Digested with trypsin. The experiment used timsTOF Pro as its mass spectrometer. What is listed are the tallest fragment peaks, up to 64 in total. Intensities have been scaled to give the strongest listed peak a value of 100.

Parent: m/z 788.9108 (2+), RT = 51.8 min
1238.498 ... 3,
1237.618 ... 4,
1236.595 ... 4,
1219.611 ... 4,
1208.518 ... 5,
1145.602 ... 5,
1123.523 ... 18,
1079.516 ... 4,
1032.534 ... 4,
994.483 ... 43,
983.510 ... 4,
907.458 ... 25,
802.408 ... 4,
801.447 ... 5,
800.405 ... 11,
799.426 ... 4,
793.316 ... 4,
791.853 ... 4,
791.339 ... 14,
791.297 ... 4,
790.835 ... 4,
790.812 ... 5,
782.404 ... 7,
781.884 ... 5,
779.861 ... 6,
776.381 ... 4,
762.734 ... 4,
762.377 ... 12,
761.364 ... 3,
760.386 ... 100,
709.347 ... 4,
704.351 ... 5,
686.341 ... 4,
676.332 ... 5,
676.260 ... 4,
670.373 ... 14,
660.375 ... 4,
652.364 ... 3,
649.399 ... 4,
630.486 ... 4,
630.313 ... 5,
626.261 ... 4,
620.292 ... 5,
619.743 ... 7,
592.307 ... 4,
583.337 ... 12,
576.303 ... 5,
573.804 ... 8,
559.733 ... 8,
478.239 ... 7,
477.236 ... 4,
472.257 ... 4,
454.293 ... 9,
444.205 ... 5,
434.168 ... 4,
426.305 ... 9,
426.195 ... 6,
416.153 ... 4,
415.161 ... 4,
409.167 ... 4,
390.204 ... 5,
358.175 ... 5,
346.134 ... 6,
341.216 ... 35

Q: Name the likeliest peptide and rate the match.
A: LLNLESFPSVSQSR 99%

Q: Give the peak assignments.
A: 341.216 b3; 390.204 y3; 426.305 a4; 444.205 int NLES; 454.293 b4; 477.236 y4; 576.303 y5; 583.337 b5; 652.364 b6-H2O; 670.373 b6; 760.386 y7; 799.426 b7-H2O; 800.405 b7-NH3; 907.458 y8; 983.510 b9-H2O; 994.483 y9; 1123.523 y10

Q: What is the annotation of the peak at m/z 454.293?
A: What appears at m/z 454.293 is b4, namely the first 4 residues (LLNL), charge 1+.

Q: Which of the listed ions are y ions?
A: y3, y4, y5, y7, y8, y9 and y10.

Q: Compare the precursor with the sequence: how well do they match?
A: Taking 788.9201 as the calculated m/z, the error equals -11.8 ppm.

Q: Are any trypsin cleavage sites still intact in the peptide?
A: No, none.